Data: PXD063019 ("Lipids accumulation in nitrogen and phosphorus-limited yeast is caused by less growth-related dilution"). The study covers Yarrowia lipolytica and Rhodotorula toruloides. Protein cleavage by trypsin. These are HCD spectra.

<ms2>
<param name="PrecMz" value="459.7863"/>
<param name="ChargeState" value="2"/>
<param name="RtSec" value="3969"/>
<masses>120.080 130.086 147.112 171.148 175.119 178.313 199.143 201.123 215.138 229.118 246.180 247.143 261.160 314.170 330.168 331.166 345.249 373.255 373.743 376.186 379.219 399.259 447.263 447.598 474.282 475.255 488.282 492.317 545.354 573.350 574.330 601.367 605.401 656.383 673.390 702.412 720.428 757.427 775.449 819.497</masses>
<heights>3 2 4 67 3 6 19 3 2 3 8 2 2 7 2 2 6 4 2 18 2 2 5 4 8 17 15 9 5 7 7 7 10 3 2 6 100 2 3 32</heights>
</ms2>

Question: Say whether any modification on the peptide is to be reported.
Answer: None.

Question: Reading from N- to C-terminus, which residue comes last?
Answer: Lysine (K)

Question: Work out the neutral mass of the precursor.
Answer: The m/z less the proton mass (1.00728), all multiplied by 2, is 917.558 Da.

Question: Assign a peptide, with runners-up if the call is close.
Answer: VVDIFVVK, confident

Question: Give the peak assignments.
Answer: immonium F = 120.08; y1-NH3 = 130.09; y1 = 147.11; a2 = 171.15; b2 = 199.14; int(DI-CO) = 201.12; int(DI) = 229.12; y2 = 246.18; int(FV) = 247.14; int(IF) = 261.16; b3 = 314.17; y3 = 345.25; int(DIF) = 376.19; int(VDIF) = 475.26; y4 = 492.32; y5 = 605.40; b6 = 673.39; y6-H2O = 702.41; y6 = 720.43; y7 = 819.50

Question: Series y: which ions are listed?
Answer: y1, y2, y3, y4, y5, y6 and y7.